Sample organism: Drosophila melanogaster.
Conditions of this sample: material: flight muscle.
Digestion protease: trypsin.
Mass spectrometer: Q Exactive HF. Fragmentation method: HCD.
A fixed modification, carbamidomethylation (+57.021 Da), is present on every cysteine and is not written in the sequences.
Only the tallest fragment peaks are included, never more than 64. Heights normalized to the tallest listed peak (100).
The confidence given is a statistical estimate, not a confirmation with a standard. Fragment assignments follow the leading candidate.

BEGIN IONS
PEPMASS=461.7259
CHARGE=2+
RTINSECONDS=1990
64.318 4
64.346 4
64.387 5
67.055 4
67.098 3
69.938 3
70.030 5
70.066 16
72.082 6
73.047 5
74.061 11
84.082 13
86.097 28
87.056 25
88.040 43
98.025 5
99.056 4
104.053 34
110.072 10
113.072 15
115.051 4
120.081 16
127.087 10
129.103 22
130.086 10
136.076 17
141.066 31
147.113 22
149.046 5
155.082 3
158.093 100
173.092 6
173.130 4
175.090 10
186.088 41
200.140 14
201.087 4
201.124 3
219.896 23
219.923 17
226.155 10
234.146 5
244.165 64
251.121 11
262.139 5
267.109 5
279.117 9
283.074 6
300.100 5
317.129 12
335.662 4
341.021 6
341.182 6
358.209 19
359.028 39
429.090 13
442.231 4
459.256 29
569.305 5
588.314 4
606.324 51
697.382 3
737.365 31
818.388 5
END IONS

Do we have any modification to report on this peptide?
No, none.

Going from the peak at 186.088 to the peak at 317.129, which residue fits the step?
The difference is 131.041, which corresponds to methionine (M), residue mass 131.040.

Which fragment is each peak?
- y1, 147.113
- y2, 244.165
- y3, 358.209
- y4, 459.256
- y5, 606.324
- y6, 737.365
- b2, 186.088
- b3, 317.129
- y1-H2O, 129.103
- y1-NH3, 130.086
- y2-H2O, 226.155
- y3-NH3, 341.182
- y4-NH3, 442.231
- y5-H2O, 588.314
- b3-NH3, 300.100
- a1, 87.056
- a2, 158.093
- int MF-CO, 251.121
- int MF, 279.117
- imm(P), 70.066
- imm(T), 74.061
- imm(K-NH3), 84.082
- imm(M), 104.053
- imm(F), 120.081

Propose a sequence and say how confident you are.
NAMFTNPK, probability 0.99

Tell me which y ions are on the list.
y1, y2, y3, y4, y5 and y6.

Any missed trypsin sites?
No site was missed.